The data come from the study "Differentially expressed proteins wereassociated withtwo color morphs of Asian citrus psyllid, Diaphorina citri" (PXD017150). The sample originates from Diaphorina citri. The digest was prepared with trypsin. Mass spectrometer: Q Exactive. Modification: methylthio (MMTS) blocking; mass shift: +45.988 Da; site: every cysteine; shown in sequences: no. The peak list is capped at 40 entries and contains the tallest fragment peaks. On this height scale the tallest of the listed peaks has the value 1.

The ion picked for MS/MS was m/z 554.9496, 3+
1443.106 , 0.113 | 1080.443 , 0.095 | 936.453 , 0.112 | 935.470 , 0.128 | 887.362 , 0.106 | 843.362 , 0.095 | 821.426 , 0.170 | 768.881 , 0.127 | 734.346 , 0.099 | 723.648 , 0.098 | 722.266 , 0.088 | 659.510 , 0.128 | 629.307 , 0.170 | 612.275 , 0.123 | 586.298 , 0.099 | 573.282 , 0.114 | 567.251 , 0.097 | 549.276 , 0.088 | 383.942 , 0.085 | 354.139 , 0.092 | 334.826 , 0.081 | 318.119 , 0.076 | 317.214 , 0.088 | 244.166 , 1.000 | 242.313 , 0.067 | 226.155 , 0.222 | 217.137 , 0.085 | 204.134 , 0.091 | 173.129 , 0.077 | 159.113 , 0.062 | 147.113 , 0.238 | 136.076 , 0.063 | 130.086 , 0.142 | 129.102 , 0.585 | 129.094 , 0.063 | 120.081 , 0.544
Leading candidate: KFSEHVNEMFGLPK 0.90
Modifications: none; Molecular formula: C76H115N19O21S; Monoisotopic mass: 1661.8236 Da; Explained intensity: 63%; Bonds covered: 6 of 13; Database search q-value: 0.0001; Species: Diaphorina citri
Assignments: 147.113 y1 | 244.166 y2 | 821.426 y7 | 935.470 y8 | 586.298 y10++ | 629.307 b5 | 129.102 y1-H2O | 130.086 y1-NH3 | 226.155 y2-H2O | 612.275 b5-NH3 | 549.276 precursor-NH3+++ | 354.139 int(SEH) | 120.081 imm F